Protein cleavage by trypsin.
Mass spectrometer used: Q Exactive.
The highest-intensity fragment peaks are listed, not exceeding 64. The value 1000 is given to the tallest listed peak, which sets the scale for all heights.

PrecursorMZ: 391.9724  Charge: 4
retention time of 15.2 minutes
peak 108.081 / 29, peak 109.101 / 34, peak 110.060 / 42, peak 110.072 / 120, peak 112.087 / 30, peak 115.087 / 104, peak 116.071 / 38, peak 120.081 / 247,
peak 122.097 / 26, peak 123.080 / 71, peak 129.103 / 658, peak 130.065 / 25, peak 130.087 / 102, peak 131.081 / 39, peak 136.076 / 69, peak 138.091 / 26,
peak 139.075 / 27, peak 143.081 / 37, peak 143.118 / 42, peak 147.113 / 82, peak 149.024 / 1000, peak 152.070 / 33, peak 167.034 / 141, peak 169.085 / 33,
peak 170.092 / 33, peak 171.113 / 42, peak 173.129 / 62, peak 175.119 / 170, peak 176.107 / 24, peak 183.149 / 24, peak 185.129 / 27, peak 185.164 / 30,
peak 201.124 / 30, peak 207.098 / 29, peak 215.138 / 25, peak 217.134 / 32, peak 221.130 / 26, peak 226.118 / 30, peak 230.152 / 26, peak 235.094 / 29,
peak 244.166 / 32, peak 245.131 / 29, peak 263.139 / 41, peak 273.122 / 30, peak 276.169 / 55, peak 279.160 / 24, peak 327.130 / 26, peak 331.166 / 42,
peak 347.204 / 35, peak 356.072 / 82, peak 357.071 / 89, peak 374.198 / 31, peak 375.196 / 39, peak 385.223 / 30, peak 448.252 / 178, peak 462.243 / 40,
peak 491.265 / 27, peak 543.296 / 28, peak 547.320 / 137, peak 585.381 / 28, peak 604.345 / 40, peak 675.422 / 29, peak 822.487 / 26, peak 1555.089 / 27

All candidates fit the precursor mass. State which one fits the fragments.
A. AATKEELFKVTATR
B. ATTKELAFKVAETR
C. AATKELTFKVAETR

Answer: A
Tally of matched b and y ions: 8 for A, 2 for B and 3 for C.

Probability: 0.99
Peak identities: 112.087 -> immonium R-NH3; 115.087 -> a2; 120.081 -> immonium F; 143.081 -> b2; 175.119 -> y1; 226.118 -> b3-H2O; 276.169 -> y2; 347.204 -> y3; 448.252 -> y4; 547.320 -> y5; 675.422 -> y6; 822.487 -> y7